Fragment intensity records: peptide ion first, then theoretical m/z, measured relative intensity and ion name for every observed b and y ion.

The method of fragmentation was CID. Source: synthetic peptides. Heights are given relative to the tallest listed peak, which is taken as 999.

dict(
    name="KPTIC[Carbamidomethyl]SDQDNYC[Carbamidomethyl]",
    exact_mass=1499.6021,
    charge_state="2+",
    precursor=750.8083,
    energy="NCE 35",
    productMz=[226.155,327.203,342.112,440.287,456.155,571.182,580.256,600.317,661.788,687.349,699.240,802.376,814.267,901.299,930.435,1045.462,1061.330,1159.505,1174.414,1275.462,1322.568],
    rel_int=[40,30,280,240,110,70,90,160,909,200,250,320,60,120,270,320,270,500,30,80,999],
    annotation=["b2+","b3+","y2+","b4+","y3+","y4+","b10++","b5+","b11++","b6+","y5+","b7+","y6+","y7+","b8+","b9+","y8+","b10+","y9+","y10+","b11+"]
)

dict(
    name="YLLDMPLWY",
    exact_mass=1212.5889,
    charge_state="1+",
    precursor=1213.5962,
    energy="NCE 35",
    productMz=[368.160,505.266,578.297,636.306,709.338,733.359,824.365,846.443,937.449,1032.522,1050.533],
    rel_int=[40,10,539,50,50,60,10,160,30,999,20],
    annotation=["y2+","b4+","y4+","b5+","y5+","b6+","y6+","b7+","y7+","b8+","y8+"]
)

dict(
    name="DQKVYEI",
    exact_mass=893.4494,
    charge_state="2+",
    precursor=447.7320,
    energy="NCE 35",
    productMz=[132.102,244.093,261.145,317.663,326.189,372.188,382.185,390.219,424.208,471.256,523.276,634.320,651.371,763.362],
    rel_int=[150,230,80,10,20,90,420,60,350,160,60,300,440,999],
    annotation=["y1+","b2+","y2+","b5++","y5++","b3+","b6++","y6++","y3+","b4+","y4+","b5+","y5+","b6+"]
)

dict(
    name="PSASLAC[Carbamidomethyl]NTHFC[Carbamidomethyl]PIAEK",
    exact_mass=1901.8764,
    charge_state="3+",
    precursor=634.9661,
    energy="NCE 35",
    productMz=[185.092,256.129,276.155,279.168,343.161,347.193,359.184,432.718,456.245,460.277,501.247,520.235,527.282,551.771,557.329,593.769,608.793,673.784,687.313,688.808,717.360,722.311,724.326,778.853,780.869,801.356,814.371,824.385,859.903,864.428,878.893,902.404,903.419,1001.487,1102.535],
    rel_int=[20,30,30,10,60,50,20,20,90,40,50,80,20,80,90,130,60,40,10,80,80,40,579,30,330,30,50,629,999,130,70,20,769,50,20],
    annotation=["b2+","b3+","y2+","y5++","b4+","y3+","y6++","y7++","b5+","y4+","y8++","b10++","b6+","y9++","y5+","b11++","y10++","b12++","b7+","y11++","y6+","b13++","y12++","b14++","y13++","b8+","b15++","y14++","y15++","y7+","b16++","b9+","y16++","y8+","y9+"]
)

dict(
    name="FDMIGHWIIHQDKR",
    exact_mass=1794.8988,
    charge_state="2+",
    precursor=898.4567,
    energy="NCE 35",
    productMz=[303.214,394.143,418.241,546.299,548.307,564.249,616.836,625.811,645.347,683.358,701.308,767.409,796.442,811.401,824.922,887.387,909.526,1000.471,1095.606,1113.555,1232.665,1250.614,1289.686,1378.672,1402.770,1493.699,1621.794],
    rel_int=[440,40,30,100,20,10,100,40,170,450,260,999,420,20,30,220,350,270,529,270,160,130,230,60,20,689,120],
    annotation=["y2+","b3+","y3+","y4+","y8++","b5+","y9++","b10++","y10++","y5+","b6+","y12++","y6+","b13++","y13++","b7+","y7+","b8+","y8+","b9+","y9+","b10+","y10+","b11+","y11+","b12+","b13+"]
)

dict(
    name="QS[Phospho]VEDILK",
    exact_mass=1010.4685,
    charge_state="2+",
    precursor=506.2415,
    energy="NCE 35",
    productMz=[147.113,244.658,260.197,296.064,358.713,373.281,395.133,442.212,488.308,524.175,617.350,639.202,716.419,752.286,865.370,883.417],
    rel_int=[110,60,280,20,30,320,20,80,999,190,430,110,100,30,50,60],
    annotation=["y1+","y4++","y2+","b2+","y6++","y3+","b3+","y7++","y4+","b4+","y5+","b5+","y6+","b6+","b7+","y7+"]
)

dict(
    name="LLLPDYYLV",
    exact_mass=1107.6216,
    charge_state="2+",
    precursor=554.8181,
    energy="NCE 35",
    productMz=[227.175,231.170,340.259,394.234,437.312,715.403,769.377,878.466,882.461,991.550],
    rel_int=[289,131,237,210,815,289,500,316,79,999],
    annotation=["b2+","y2+","b3+","y3+","b4+","b6+","y6+","b7+","y7+","b8+"]
)

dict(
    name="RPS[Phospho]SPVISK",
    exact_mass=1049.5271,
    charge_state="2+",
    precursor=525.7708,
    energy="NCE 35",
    productMz=[234.145,254.161,272.179,303.126,347.229,352.660,446.297,447.720,452.718,508.192,543.350,605.244,630.382,704.313,797.380,817.397,904.429],
    rel_int=[170,999,10,30,90,20,20,20,30,110,70,10,200,90,579,170,20],
    annotation=["y2+","b2+","y5++","b5++","y3+","b6++","y4+","y8++","b8++","b4+","y5+","b5+","y6+","b6+","y7+","b7+","b8+"]
)

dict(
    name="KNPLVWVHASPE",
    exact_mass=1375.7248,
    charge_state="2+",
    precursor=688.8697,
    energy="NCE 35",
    productMz=[243.145,245.113,332.145,340.198,403.182,413.198,419.253,453.282,487.782,519.274,523.301,540.241,552.350,566.817,567.801,615.343,624.822,639.310,738.430,825.389,837.498,924.457,974.557,1037.542,1045.594,1132.626,1134.594,1248.637],
    rel_int=[97,451,193,64,64,64,64,161,129,64,290,290,516,354,387,258,354,838,290,838,387,419,290,64,354,999,612,161],
    annotation=["b2+","y2+","y3+","b3+","y4+","y7++","b7++","b4+","b8++","y9++","b9++","y5+","b5+","b10++","y10++","b11++","y11++","y6+","b6+","y7+","b7+","y8+","b8+","y9+","b9+","b10+","y10+","y11+"]
)

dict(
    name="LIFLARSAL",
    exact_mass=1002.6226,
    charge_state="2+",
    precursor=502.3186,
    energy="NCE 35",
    productMz=[203.139,227.175,290.171,374.244,389.235,401.253,436.771,445.777,446.272,487.328,517.309,558.365,630.393,714.466,777.462,801.498,872.535],
    rel_int=[10,360,30,160,150,10,210,20,120,140,320,60,190,60,999,30,210],
    annotation=["y2+","b2+","y3+","b3+","y7++","b7++","b8++","y8++","y4+","b4+","y5+","b5+","y6+","b6+","y7+","b7+","b8+"]
)

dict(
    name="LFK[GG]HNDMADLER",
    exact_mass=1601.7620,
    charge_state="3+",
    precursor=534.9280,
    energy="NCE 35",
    productMz=[175.119,252.152,261.160,266.640,302.158,304.162,320.682,367.679,377.703,417.246,435.217,482.214,500.737,503.298,532.273,550.743,593.769,603.310,640.357,650.311,671.812,714.832,734.350,745.346,754.399,849.377,869.426,963.420,1000.467,1100.479],
    rel_int=[110,10,160,20,20,80,20,40,130,549,380,50,559,80,20,150,240,999,140,60,999,50,340,400,20,70,50,30,10,10],
    annotation=["y1+","b3++","b2+","y4++","y5++","y2+","b4++","y6++","b5++","y3+","b6++","y8++","b7++","b3+","y4+","y9++","b9++","y5+","b4+","b10++","y10++","b11++","y6+","y11++","b5+","y7+","b6+","y8+","b7+","y9+"]
)

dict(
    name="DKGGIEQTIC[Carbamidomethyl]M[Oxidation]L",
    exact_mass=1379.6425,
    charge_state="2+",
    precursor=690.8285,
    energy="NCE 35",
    productMz=[244.129,279.137,358.172,439.168,471.256,471.748,551.763,552.252,600.299,625.281,633.315,653.300,728.357,781.358,829.405,910.401,942.489,1023.485,1080.506,1102.520,1137.528],
    rel_int=[30,180,30,769,210,60,70,180,260,340,190,350,350,230,190,220,999,20,20,410,180],
    annotation=["b2+","y2+","b4+","y3+","b5+","b9++","b10++","y4+","b6+","b11++","y11++","y5+","b7+","y6+","b8+","y7+","b9+","y8+","y9+","b10+","y10+"]
)

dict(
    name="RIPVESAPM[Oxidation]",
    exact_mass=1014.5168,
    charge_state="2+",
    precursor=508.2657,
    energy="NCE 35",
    productMz=[166.053,263.106,270.192,334.143,377.216,421.175,425.743,466.314,550.218,595.356,682.388,746.339,753.425,850.478],
    rel_int=[80,859,80,50,20,70,60,60,30,90,60,80,999,40],
    annotation=["y1+","y2+","b2+","y3+","b7++","y4+","b8++","b4+","y5+","b5+","b6+","y7+","b7+","b8+"]
)

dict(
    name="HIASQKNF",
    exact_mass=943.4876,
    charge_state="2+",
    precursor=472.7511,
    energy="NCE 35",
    productMz=[166.086,251.150,280.129,322.187,333.190,390.212,408.224,409.219,536.283,537.278,623.315,665.373,694.352,779.416,807.436],
    rel_int=[116,674,256,70,186,534,70,46,23,163,93,534,999,23,139],
    annotation=["y1+","b2+","y2+","b3+","b6++","b7++","y3+","b4+","y4+","b5+","y5+","b6+","y6+","b7+","y7+"]
)